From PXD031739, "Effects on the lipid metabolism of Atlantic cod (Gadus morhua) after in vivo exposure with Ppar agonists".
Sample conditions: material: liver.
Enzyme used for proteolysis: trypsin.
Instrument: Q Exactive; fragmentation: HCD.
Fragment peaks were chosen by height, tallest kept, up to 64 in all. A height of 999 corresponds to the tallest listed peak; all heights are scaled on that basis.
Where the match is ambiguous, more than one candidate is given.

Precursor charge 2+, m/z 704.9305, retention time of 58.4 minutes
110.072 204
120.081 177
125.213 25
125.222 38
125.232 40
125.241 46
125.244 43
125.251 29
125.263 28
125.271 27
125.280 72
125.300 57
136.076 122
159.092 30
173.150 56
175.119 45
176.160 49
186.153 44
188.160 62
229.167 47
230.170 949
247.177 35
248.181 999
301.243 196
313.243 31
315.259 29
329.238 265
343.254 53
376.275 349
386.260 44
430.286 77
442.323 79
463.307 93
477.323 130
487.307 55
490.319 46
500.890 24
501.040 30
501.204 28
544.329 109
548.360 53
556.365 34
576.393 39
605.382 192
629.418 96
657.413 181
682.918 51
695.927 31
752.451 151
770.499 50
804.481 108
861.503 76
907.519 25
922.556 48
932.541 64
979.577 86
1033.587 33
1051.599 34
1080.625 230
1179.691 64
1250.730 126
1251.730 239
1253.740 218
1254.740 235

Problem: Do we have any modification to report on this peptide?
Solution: Yes, it is modified: a TMT 6/10/11-plex tag on the N-terminus and a TMT 6/10/11-plex tag on K10.

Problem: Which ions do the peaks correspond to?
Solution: 376.28 y1 +K[TMT6plex], 477.32 y2 +T, 548.36 y3 +A, 605.38 y4 +G, 752.45 y5 +F, 922.56 y7 +GL, 979.58 y8 +G, 1080.63 y9 +T, 329.24 b1 +[TMT6plex]-V, 430.29 b2 +T, 487.31 b3 +G, 544.33 b4 +G, 657.41 b5 +L, 804.48 b6 +F, 861.50 b7 +G, 932.54 b8 +A, 1033.59 b9 +T, 301.24 a1, 629.42 a5, 695.93 p-H2O++, 120.08 imm(F), 230.17 tag ion

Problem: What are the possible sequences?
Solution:
* [TMT6plex]-VTGGLFGATK[TMT6plex] - 99%

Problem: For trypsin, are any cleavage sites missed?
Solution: No.

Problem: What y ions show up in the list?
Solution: y1, y2, y3, y4, y5, y7, y8 and y9.